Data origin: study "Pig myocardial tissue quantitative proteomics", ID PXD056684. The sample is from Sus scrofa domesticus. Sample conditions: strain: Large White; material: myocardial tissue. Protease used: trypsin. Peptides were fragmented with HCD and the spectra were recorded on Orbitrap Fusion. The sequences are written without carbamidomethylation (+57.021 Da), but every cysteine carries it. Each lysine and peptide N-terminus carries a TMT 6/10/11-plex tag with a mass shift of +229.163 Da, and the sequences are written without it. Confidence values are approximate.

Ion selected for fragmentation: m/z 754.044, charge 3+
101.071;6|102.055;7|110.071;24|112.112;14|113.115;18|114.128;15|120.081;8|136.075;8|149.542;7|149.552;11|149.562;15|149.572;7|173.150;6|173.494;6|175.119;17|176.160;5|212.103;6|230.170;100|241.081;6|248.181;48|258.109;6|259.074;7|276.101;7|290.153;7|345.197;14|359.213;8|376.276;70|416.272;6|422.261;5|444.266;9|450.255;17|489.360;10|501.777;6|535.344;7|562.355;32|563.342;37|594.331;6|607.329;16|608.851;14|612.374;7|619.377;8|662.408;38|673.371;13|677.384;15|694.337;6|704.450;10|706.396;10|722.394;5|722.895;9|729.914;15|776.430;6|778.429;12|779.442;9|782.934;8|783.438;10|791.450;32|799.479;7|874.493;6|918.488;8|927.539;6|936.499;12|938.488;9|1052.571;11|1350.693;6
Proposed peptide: GYIVEM(+15.99)QEEGTTDWK
Match confidence: confident
Monoisotopic mass: 2259.1135 Da
Peak identities: 101.07 is imm. Q; 102.06 is imm. E; 136.08 is imm. Y; 230.17 is cleaved tag; 376.28 is y1; 422.26 is a2; 450.26 is b2; 535.34 is a3; 562.36 is y2; 563.34 is b3; 662.41 is b4; 677.38 is y3; 778.43 is y4; 791.45 is b5; 874.49 is b6-CH4SO; 918.49 is y6-H2O; 936.50 is y6; 938.49 is b6